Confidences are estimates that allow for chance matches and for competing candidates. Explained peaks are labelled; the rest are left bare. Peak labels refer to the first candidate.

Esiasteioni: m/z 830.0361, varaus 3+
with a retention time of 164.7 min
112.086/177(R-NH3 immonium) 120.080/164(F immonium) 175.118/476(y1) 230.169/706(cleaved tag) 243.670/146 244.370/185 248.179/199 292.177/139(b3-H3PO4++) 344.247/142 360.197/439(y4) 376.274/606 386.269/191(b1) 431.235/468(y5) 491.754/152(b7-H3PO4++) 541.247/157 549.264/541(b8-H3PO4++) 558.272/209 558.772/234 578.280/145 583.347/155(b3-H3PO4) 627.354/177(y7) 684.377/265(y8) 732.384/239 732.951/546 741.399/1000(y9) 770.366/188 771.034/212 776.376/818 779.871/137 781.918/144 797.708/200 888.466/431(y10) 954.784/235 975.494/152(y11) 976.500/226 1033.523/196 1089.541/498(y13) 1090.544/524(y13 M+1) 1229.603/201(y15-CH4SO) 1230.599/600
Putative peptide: [TMT6plex]-RQS[Phospho]NNGNDGM[Oxidation]GGSFGGPVAGGAR - confident
Calculated mass: 2487.0913 Da; Explained intensity: 54%; Backbone bonds with an ion: 10 of 22; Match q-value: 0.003; Precursor neutral mass: 2487.086 Da

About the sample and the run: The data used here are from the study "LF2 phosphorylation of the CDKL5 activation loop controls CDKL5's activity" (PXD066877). The sample was sourced from Chlamydomonas reinhardtii. The sample: method: TMT 6-plex, Q Exactive Plus. The peptides result from digestion with trypsin. Fragmentation by HCD.